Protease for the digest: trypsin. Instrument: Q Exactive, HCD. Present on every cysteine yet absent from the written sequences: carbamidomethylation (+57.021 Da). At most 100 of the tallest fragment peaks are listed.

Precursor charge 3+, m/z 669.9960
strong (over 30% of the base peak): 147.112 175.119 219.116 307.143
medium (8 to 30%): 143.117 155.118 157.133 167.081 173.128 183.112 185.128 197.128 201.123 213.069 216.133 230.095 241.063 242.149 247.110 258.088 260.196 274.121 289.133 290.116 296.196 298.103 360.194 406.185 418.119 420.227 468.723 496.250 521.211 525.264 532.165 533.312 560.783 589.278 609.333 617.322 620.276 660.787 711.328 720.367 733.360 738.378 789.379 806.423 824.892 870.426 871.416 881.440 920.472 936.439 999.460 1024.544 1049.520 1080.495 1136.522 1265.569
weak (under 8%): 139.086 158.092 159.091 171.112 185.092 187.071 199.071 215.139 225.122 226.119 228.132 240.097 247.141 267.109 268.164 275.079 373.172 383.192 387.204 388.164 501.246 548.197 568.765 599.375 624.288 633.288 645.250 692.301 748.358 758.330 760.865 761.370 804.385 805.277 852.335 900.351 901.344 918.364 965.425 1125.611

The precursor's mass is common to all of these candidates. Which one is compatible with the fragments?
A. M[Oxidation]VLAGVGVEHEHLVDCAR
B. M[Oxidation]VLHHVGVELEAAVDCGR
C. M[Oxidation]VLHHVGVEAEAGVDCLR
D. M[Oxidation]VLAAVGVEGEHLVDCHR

Candidate A: M[Oxidation]VLAGVGVEHEHLVDCAR.

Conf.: confident, 99%
Ions assigned: 158.092 (y1-NH3), 175.119 (y1), 183.112 (b2-CH4SO), 219.116 (a2), 228.132 (int(AGV)), 242.149 (int(LAG)), 247.110 (b2), 296.196 (b3-CH4SO), 360.194 (b3), 406.185 (y3), 496.250 (b10-H2O++), 521.211 (y4), 560.783 (b11-H2O++), 568.765 (y9++), 620.276 (y5), 624.288 (y10-H2O++), 633.288 (y10++), 711.328 (y12++), 733.360 (y6), 760.865 (y13++), 789.379 (y14++), 824.892 (y15++), 870.426 (y7), 881.440 (y16++), 999.460 (y8), 1136.522 (y9), 1265.569 (y10)
Looks chimeric with: CPCNCLLICK (2+), giving 147.112 (y1), 258.088 (b2), 307.143 (y2), 418.119 (b3), 420.227 (y3), 532.165 (b4), 533.312 (y4), 805.277 (b6), 806.423 (y6), 918.364 (b7), 920.472 (y7), 1080.495 (y8)